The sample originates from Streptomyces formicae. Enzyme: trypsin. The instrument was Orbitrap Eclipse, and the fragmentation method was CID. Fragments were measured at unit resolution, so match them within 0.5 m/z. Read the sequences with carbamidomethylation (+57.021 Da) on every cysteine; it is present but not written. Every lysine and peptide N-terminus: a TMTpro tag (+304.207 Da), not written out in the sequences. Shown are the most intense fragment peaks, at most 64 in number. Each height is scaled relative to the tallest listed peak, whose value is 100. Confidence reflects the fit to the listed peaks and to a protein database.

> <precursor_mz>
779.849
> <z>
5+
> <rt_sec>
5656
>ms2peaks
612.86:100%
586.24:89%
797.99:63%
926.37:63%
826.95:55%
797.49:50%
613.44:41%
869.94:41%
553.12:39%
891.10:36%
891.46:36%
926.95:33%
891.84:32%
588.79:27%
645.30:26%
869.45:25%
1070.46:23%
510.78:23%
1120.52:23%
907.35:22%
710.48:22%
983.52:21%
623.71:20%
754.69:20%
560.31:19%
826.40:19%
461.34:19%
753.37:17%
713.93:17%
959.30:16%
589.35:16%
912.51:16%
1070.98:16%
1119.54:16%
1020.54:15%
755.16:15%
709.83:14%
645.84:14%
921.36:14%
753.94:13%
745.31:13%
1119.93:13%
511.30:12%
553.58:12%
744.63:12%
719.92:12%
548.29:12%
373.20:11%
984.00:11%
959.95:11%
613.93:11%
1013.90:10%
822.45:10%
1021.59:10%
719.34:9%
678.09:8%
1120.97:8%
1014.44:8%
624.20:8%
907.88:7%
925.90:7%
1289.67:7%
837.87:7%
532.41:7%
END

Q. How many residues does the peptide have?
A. The peptide has 25 residues.

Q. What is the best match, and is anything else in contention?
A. SDTVDVVVGLESGADDYIVKPFKPK
Probability correct: 0.99

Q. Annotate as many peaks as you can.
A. 612.86: y5++ | 926.37: y17+++ | 826.95: y14+++ | 797.49: y13+++ | 869.94: y15+++ | 1070.46: b18++ | 1120.52: b19++ | 907.35: y16+++ | 753.37: b12++ | 1119.54: b8+ | 1020.54: b7+ | 921.36: b6+ | 744.63: b12-H2O++ | 548.29: y2+ | 1013.90: b17++ | 822.45: b5+ | 1021.59: b7+ iso1 | 1289.67: b10+